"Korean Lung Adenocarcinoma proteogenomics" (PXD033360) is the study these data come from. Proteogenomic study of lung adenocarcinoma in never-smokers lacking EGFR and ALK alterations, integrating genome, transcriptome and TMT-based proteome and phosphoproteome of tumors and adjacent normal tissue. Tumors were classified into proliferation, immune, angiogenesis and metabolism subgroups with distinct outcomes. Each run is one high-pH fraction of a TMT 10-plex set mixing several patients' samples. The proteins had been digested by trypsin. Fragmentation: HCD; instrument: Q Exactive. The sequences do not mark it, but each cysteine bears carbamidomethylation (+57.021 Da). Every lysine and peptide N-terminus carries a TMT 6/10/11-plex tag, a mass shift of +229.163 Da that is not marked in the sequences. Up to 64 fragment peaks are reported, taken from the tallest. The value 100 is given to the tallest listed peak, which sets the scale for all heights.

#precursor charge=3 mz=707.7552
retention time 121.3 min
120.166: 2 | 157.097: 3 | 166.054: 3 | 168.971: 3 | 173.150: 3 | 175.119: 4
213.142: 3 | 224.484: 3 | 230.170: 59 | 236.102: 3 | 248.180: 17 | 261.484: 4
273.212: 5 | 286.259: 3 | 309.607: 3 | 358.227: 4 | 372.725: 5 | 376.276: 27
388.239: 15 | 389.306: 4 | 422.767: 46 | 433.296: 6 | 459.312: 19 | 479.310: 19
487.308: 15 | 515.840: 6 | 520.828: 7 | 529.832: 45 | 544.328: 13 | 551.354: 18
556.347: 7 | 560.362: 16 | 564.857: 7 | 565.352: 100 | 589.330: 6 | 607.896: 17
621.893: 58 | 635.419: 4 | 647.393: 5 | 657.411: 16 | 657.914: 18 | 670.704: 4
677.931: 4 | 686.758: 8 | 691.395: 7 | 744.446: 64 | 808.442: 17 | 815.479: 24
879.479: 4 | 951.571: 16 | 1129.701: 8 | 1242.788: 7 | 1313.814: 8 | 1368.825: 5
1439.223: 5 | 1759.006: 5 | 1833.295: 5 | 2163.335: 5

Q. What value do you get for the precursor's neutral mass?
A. With 1.00728 as the proton mass, (m/z − 1.00728) × 3 = 2120.244 Da.

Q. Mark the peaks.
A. tag ion 230.170, b1 358.227, y1 376.276, b3++ 422.767, y2-CH4SO 459.312, b4++ 479.310, internal KE 487.308, b5-H2O++ 520.828, b5++ 529.832, b6-H2O++ 556.347, y3-CH4SO 560.362, b6++ 565.352, b7++ 621.893, y4-CH4SO 647.393, b8++ 657.411, b8++ iso1 657.914, y5-CH4SO 744.446, y5 808.442, y6-CH4SO 815.479, y6 879.479, b6 1129.701, b7 1242.788, b8 1313.814

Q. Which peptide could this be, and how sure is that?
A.
1) QKEITALAPSTM[Oxidation]K (very likely)

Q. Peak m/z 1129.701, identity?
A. Identity of m/z 1129.701: b6 - the first 6 residues (QKEITA), charge 1+.